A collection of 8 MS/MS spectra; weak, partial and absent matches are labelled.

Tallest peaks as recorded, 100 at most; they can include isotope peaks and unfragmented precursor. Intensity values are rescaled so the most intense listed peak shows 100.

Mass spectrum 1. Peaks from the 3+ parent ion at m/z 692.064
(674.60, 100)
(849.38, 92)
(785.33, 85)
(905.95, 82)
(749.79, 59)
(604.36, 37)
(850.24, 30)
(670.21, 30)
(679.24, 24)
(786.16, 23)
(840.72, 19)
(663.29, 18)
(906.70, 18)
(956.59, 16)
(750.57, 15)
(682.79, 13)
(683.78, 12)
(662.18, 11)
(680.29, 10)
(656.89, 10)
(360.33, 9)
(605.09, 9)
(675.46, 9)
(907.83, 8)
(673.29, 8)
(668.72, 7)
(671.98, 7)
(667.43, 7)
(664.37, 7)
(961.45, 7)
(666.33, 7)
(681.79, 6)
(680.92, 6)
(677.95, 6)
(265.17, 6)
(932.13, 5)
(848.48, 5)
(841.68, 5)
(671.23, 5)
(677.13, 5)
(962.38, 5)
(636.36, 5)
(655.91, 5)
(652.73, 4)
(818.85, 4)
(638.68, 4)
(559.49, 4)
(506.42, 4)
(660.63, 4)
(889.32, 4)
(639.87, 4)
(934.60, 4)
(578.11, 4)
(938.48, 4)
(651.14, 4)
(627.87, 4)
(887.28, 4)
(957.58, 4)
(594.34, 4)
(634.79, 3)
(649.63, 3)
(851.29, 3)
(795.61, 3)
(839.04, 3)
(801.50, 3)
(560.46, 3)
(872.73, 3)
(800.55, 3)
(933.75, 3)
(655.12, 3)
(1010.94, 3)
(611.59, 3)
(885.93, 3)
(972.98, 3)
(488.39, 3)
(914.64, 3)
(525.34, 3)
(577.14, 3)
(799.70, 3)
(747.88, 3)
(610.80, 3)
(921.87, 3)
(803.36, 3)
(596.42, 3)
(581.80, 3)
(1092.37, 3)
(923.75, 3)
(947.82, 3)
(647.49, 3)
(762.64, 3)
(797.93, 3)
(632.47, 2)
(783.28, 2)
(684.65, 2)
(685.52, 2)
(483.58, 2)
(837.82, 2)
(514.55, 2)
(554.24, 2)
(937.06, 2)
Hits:
* YTIQAPAVALFDGLRPTLK - weak
Peak labels:
749.79,y14 2+
785.33,y15 2+
849.38,y16 2+
905.95,y17 2+
604.36,y17 3+
265.17,b2
674.60,b13 2+
360.33,b3-H2O
656.89,y12-NH3 2+ or y12-H2O 2+

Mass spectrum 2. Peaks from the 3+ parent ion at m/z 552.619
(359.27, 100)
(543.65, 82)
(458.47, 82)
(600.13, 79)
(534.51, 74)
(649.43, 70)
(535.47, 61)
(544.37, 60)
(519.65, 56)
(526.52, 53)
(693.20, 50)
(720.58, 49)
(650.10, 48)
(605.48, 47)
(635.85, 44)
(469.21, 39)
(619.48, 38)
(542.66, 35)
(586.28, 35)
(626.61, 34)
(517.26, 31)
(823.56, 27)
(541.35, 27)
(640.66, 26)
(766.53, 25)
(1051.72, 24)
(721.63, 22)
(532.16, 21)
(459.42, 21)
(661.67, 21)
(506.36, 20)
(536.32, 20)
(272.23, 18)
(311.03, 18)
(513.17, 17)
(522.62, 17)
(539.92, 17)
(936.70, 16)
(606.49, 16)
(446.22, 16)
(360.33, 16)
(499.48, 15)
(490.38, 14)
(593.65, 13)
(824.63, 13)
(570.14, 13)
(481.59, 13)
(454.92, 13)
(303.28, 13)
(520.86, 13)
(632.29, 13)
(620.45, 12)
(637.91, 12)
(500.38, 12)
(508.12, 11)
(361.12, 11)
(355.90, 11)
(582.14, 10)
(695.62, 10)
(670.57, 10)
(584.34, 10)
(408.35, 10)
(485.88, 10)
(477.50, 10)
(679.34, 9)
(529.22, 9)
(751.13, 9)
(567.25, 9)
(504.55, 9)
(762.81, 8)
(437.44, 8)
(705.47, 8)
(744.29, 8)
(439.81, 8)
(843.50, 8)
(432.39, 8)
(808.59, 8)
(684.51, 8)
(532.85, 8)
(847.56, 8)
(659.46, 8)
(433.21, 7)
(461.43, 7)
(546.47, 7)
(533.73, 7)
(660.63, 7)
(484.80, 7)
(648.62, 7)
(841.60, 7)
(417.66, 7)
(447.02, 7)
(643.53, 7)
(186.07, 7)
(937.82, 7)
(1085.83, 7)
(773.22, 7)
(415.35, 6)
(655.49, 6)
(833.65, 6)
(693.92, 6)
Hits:
* KDDFIFGLDFVSPR - very strong
Elemental formula: C78H114N18O22
Bond coverage: 8 of 13
Peak labels:
272.23,y2
458.47,y4
605.48,y5
303.28,y5 2+
720.58,y6
833.65,y7
417.66,y7 2+
446.22,y8 2+
519.65,y9 2+
506.36,b4
619.48,b5
766.53,b6
823.56,b7
936.70,b8
469.21,b8 2+
1051.72,b9
526.52,b9 2+
600.13,b10 2+
693.20,b12 2+
359.27,b3 or y3
640.66,b11-H2O 2+ or y11-H2O 2+
649.43,b11 2+ or y11 2+
459.42,y4 13C
606.49,y5 13C
620.45,b5 13C
721.63,y6 13C
824.63,b7 13C
937.82,b8 13C

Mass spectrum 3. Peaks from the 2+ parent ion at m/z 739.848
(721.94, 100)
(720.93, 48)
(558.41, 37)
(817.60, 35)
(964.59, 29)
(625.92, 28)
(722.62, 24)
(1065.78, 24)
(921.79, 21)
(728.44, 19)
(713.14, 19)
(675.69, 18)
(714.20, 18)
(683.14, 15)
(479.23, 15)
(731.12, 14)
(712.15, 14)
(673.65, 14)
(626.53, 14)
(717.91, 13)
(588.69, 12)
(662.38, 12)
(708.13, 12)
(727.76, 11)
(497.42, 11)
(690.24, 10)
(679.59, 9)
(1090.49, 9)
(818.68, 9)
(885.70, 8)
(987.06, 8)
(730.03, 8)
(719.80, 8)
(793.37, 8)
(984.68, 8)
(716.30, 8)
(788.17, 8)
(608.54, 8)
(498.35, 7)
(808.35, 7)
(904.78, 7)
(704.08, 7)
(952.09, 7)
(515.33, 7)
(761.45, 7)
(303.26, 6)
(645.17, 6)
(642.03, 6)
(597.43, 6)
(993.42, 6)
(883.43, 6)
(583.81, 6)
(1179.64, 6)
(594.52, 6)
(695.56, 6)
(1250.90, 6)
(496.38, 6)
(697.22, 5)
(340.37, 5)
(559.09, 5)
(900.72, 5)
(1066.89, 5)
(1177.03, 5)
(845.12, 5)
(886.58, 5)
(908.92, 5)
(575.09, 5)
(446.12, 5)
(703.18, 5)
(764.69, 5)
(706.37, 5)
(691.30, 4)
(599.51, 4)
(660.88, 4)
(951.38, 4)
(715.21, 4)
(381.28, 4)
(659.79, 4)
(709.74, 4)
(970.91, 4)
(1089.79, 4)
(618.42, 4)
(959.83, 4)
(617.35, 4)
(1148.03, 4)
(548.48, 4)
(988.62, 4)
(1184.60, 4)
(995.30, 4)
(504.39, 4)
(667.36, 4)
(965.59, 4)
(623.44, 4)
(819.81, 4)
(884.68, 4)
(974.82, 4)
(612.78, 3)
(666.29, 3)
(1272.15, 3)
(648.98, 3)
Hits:
* EVGQTFGSDPASQR - very strong
Elemental formula: C61H95N19O24
Bond coverage: 9 of 13
Peak labels:
303.26,y2
558.41,y5
673.65,y6
817.60,y8
964.59,y9
1065.78,y10
1250.90,y12
625.92,y12 2+
675.69,y13 2+
515.33,b5
662.38,b6
921.79,b9
1089.79,b11
588.69,y11-H2O 2+
497.42,b5-H2O
731.12,precursor-H2O 2+
818.68,y8 13C
965.59,y9 13C
1066.89,y10 13C

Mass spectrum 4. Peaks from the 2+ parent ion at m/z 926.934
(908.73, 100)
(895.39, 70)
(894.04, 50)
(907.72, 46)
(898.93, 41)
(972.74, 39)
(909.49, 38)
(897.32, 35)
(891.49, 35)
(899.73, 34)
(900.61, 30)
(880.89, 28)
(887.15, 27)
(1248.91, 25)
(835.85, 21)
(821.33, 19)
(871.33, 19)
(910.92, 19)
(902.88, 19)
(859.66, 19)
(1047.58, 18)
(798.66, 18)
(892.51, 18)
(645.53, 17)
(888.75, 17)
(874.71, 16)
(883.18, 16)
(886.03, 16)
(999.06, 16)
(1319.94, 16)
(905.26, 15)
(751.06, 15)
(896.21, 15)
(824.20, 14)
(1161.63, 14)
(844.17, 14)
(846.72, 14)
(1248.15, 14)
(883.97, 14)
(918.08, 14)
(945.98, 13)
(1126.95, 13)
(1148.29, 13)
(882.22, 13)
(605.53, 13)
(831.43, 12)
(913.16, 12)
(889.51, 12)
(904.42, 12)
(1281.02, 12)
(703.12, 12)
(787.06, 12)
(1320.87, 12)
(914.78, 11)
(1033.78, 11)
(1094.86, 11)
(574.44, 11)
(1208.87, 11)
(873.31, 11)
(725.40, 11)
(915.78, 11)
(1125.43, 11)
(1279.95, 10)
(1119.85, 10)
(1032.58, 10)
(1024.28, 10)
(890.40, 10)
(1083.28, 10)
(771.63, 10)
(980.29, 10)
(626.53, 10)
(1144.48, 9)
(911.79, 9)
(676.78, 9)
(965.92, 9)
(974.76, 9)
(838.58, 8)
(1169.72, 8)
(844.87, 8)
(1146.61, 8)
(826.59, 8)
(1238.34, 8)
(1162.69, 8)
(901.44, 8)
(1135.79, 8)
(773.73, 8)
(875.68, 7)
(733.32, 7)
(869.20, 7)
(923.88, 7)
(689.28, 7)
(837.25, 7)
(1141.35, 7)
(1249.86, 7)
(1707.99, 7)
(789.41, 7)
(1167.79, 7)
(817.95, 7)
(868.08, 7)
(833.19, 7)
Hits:
* AVAEYASESGDGAAAADAVK - very strong
Elemental formula: C77H121N21O32
Bond coverage: 10 of 19
Peak labels:
574.44,y6
645.53,y7
773.73,y9
888.75,y10
1032.58,y12
1161.63,y13
1248.91,y14
1319.94,y15
891.49,y19 2+
605.53,b6
908.73,b9
1208.87,b13
1279.95,b14
733.32,y16-H2O 2+
833.19,y18-H2O 2+
918.08,precursor-H2O 2+
1162.69,y13 13C
1249.86,y14 13C
1320.87,y15 13C

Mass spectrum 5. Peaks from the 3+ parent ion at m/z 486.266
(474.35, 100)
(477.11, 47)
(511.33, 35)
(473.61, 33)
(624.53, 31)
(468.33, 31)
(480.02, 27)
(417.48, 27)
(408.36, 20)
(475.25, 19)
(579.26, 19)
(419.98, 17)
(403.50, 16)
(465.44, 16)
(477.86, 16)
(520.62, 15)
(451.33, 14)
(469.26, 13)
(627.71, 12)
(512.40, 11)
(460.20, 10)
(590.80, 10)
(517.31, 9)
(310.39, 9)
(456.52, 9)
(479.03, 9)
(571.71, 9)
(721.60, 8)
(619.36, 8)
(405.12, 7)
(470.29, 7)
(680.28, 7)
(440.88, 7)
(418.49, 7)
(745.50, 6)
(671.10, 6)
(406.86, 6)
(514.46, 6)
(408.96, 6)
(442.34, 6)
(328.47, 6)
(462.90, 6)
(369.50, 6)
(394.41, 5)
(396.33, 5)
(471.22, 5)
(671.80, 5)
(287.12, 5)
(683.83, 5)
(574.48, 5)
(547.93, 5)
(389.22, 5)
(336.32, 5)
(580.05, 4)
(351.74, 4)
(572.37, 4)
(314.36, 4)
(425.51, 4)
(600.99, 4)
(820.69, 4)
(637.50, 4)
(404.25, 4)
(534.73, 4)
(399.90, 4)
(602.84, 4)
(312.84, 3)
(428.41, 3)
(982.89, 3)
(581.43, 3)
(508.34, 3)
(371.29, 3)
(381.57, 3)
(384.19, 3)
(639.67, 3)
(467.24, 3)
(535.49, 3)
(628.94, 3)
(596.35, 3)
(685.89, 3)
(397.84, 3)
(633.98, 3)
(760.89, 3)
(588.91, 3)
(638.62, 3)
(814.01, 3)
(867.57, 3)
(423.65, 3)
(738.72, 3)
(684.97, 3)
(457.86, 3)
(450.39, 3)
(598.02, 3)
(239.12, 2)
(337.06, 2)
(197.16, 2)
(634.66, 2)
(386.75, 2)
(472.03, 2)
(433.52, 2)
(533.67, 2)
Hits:
* FRDVTTLLSNYK - strong
Elemental formula: C66H105N17O20
Bond coverage: 5 of 11
Peak labels:
310.39,y2
511.33,y4
624.53,y5
419.98,y7 2+
417.48,b7 2+
473.61,b8 2+
517.31,b9 2+
408.36,b7-H2O 2+
512.40,y4 13C

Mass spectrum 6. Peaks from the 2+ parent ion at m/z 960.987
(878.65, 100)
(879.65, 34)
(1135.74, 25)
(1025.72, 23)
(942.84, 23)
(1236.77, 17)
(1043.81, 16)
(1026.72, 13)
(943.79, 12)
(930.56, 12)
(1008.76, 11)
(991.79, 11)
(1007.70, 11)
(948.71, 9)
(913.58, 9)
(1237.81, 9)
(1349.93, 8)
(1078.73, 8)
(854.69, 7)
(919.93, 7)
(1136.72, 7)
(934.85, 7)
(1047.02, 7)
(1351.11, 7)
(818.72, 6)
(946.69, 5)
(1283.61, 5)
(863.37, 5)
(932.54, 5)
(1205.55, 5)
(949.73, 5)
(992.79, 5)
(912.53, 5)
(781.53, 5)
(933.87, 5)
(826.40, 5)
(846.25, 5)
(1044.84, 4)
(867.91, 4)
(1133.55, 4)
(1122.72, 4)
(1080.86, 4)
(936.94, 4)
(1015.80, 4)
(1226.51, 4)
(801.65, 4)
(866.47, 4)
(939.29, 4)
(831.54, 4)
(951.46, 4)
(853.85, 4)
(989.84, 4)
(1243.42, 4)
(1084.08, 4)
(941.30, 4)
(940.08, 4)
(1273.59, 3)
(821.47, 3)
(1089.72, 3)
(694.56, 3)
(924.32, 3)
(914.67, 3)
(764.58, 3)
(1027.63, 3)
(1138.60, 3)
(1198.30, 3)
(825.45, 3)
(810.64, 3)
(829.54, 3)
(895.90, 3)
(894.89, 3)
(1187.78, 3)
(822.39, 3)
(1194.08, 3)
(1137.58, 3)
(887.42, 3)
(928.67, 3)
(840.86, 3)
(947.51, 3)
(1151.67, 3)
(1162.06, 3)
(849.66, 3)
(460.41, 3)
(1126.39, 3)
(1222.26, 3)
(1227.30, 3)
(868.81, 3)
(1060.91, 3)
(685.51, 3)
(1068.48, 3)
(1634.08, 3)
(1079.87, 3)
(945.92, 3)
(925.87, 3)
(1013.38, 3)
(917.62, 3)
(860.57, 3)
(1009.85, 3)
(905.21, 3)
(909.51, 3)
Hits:
* LESNQLTGSIPSSFGDLR - very strong
Elemental formula: C82H133N23O30
Bond coverage: 10 of 17
Peak labels:
460.41,y4
694.56,y6
781.53,y7
878.65,y8
991.79,y9
1078.73,y10
1135.74,y11
1236.77,y12
1349.93,y13
685.51,b6
930.56,b9
1043.81,b10
1634.08,b16
764.58,y7-NH3
860.57,y8-H2O
912.53,b9-H2O
913.58,b9-NH3
1025.72,b10-H2O
1122.72,b11-H2O
879.65,y8 13C
914.67,b9-NH3 13C
992.79,y9 13C
1044.84,b10 13C
1079.87,y10 13C
1136.72,y11 13C
1237.81,y12 13C
1351.11,y13 13C

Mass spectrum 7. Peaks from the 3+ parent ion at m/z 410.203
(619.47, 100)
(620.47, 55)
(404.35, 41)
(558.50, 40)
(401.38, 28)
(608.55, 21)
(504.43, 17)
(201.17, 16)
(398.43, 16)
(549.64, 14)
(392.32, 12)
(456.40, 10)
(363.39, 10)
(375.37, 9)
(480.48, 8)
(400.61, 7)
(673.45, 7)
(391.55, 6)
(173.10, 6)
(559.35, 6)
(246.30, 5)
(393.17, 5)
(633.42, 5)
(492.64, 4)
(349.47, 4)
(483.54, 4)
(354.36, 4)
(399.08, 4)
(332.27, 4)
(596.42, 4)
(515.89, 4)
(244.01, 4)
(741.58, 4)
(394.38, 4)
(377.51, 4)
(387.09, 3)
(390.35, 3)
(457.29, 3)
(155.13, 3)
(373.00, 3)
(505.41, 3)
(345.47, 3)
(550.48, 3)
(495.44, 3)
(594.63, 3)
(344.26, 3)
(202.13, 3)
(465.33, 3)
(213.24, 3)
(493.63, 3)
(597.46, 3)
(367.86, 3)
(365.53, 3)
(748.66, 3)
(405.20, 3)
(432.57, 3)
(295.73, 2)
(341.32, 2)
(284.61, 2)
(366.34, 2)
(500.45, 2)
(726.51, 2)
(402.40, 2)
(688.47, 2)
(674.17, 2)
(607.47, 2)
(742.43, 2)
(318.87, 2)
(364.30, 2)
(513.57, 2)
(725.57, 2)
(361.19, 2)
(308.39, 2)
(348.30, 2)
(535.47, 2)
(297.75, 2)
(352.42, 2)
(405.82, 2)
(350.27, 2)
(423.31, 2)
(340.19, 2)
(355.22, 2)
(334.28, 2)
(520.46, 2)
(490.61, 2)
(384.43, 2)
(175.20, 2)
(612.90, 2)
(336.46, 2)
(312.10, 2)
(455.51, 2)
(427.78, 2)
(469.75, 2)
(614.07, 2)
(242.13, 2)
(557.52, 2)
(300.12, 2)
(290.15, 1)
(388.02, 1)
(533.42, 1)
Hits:
* LPHFTEEEAR - strong
Elemental formula: C54H81N15O18
Bond coverage: 7 of 9
Peak labels:
246.30,y2
375.37,y3
504.43,y4
633.42,y5
558.50,y9 2+
348.30,b3
495.44,b4
596.42,b5
725.57,b6
363.39,b6 2+
549.64,y9-H2O 2+
404.35,precursor-H2O 3+
505.41,y4 13C

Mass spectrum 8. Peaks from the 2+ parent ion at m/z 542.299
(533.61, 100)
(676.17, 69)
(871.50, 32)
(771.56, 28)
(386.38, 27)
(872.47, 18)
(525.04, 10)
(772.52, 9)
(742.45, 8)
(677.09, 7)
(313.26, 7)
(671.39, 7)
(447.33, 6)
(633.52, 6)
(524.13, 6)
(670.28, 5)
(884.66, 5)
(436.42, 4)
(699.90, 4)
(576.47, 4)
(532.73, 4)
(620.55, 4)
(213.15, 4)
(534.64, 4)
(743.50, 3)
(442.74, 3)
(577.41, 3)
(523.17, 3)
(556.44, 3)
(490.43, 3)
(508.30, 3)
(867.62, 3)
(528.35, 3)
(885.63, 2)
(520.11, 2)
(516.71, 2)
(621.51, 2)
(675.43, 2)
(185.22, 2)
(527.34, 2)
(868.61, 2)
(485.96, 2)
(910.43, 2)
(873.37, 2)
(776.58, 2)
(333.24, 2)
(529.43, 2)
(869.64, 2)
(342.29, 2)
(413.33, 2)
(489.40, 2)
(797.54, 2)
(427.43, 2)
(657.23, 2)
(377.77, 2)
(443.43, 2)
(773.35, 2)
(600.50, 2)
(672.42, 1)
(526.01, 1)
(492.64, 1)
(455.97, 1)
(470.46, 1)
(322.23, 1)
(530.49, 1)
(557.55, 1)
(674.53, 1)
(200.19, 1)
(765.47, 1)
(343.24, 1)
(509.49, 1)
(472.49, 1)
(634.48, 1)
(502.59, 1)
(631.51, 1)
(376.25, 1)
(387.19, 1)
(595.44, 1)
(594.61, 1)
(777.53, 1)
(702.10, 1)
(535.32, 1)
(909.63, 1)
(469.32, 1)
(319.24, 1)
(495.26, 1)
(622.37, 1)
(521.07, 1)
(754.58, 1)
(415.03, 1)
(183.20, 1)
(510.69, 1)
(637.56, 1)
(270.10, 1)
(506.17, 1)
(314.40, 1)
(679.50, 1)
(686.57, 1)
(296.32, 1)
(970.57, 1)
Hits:
* QALPNINSAR - strong
Elemental formula: C45H78N16O15
Bond coverage: 3 of 9
Peak labels:
447.33,y4
771.56,y7
386.38,y7 2+
884.66,y8
313.26,b3
867.62,y8-NH3
620.55,b6-NH3
533.61,precursor-H2O 2+
772.52,y7 13C
885.63,y8 13C

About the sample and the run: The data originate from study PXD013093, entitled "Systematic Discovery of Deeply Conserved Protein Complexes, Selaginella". Sample species: Selaginella moellendorffii. Co-fractionation mass spectrometry of a native protein extract from the spike moss Selaginella moellendorffii to discover conserved protein complexes. One extract from green tissue was separated by size exclusion chromatography and by a triple-column ion exchange series, and each fraction was analysed by LC-MS/MS. The peptides result from digestion with trypsin. Data were collected on Orbitrap Fusion Lumos. Fragment tolerance: 0.5 m/z.